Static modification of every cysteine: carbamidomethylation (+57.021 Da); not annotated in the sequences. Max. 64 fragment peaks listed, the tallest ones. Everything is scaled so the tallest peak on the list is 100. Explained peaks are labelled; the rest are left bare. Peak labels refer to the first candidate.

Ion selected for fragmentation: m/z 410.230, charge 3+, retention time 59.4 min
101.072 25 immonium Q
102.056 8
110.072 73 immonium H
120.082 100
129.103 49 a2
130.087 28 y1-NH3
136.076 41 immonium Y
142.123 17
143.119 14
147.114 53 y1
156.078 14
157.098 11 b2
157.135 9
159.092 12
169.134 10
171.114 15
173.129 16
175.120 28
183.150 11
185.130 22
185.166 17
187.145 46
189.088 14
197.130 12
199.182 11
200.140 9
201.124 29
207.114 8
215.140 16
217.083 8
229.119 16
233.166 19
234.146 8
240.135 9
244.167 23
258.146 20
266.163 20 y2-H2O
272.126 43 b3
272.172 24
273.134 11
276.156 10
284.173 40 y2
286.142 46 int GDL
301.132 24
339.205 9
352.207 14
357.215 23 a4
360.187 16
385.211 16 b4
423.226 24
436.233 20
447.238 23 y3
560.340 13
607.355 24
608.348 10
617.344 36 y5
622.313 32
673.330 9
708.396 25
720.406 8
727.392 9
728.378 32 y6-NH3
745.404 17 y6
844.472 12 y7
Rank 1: VGDLVQGIYHK
P(correct): 99%
Other contenders: nothing close
Modified residues: none; Theoretical neutral mass: 1227.6612 Da; Share of listed intensity explained: 42%; Bonds covered: 8 of 10; Observed mass: 1227.668 Da

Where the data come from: The sample material stems from Candida albicans. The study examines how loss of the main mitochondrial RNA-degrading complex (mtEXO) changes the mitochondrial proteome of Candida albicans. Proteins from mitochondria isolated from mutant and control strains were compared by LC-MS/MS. Experimental condition: material: isolated mitochondria; extract: FASP trypsin digest. Digestion of the proteins employed trypsin. Fragmentation was carried out by HCD, with LTQ Orbitrap Elite as the instrument.